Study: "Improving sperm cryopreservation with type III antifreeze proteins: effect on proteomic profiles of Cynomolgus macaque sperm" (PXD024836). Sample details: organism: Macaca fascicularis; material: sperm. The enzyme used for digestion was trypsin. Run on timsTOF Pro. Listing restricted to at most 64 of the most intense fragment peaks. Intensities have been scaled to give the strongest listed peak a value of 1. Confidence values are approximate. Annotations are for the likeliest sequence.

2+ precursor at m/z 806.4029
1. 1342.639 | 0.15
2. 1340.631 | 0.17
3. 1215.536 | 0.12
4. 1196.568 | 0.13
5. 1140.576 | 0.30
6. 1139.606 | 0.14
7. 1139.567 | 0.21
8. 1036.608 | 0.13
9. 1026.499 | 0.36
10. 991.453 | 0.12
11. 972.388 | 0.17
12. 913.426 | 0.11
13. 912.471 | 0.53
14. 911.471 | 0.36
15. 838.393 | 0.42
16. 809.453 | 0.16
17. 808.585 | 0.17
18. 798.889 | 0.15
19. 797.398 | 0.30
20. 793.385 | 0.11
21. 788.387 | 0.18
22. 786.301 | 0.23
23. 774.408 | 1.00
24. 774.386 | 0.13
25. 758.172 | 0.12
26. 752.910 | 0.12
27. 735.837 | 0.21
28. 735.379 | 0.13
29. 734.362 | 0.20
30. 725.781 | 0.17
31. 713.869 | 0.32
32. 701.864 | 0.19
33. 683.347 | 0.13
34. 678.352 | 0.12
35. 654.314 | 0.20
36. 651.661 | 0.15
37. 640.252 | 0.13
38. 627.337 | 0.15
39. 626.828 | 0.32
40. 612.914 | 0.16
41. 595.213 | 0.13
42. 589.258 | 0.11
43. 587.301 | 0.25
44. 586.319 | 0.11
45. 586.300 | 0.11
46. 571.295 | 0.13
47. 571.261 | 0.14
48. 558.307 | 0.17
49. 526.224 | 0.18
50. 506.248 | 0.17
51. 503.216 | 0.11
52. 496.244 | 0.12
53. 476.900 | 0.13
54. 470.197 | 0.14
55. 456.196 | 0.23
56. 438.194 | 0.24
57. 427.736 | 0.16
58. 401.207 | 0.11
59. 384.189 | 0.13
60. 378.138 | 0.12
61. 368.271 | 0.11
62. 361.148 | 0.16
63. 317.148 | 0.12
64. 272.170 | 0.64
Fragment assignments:
* 272.170 = y2 +PR
* 401.207 = y3 +E
* 774.408 = y6 +PYL
* 911.471 = y7 +H
* 1026.499 = y8 +D
* 1139.567 = y9 +I
* 626.828 = y10 2+ +L
* 734.362 = y12 2+ +SQ
* 586.319 = b6
* 838.393 = b8 +DH
* 1340.631 = b12
* 384.189 = y3-NH3
* 456.196 = b5-NH3
* 683.347 = b7-H2O
* 797.398 = prec-H2O 2+
Putative peptide: GSSQLIDHPYLEPR 99%
Mods: none
Monoisotopic mass: 1610.8053 Da
Share of listed intensity explained: 37%
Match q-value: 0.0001
Observed mass: 1610.791 Da
Stretches of unproven order: G1-S2, S3-Q4, P9-L11, P13-R14